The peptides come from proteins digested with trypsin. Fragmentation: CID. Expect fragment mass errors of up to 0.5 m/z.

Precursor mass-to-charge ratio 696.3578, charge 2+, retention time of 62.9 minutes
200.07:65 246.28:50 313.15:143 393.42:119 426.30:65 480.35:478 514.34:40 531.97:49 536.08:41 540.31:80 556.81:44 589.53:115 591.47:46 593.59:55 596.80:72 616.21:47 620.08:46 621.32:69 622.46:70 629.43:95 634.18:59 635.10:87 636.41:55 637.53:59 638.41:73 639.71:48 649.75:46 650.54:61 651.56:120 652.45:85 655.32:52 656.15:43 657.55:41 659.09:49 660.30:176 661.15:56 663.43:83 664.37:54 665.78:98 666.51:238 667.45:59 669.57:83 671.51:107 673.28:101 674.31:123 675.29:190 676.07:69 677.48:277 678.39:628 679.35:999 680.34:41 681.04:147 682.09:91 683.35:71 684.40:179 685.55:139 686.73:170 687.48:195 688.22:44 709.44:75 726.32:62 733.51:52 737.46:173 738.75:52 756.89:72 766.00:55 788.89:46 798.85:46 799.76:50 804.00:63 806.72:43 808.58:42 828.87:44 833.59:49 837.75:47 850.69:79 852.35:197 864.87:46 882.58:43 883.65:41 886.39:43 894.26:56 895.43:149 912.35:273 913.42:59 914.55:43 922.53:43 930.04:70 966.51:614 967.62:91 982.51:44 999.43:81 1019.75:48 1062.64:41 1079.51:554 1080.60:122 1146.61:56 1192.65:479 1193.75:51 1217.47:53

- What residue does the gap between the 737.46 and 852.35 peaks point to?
  The gap is 114.89, which matches aspartate (D), residue mass 115.03.

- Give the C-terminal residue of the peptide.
  Arginine, R.

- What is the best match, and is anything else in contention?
    AQIINDAWSFAR [0.99]

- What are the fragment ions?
  200.07 (b2) | 246.28 (y2) | 313.15 (b3) | 393.42 (y3) | 426.30 (b4) | 480.35 (y4) | 638.41 (b6-17) | 655.32 (b6) | 666.51 (y5) | 667.45 (y5 isotope) | 687.48 (parent-18^2+) | 709.44 (b7-17) | 726.32 (b7) | 737.46 (y6) | 852.35 (y7) | 895.43 (b8-17) | 912.35 (b8) | 913.42 (b8 isotope) | 966.51 (y8) | 967.62 (y8 isotope) | 982.51 (b9-17) | 999.43 (b9) | 1062.64 (y9-17) | 1079.51 (y9) | 1080.60 (y9 isotope) | 1146.61 (b10) | 1192.65 (y10) | 1193.75 (y10 isotope)

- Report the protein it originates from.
  Aminopeptidase N (A0A8W8MFB7), residues 3385 to 3396; it is shared, with other genes numbering 2.

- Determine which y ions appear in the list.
  y2, y3, y4, y5, y6, y7, y8, y9 and y10.

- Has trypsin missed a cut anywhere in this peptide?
  Zero.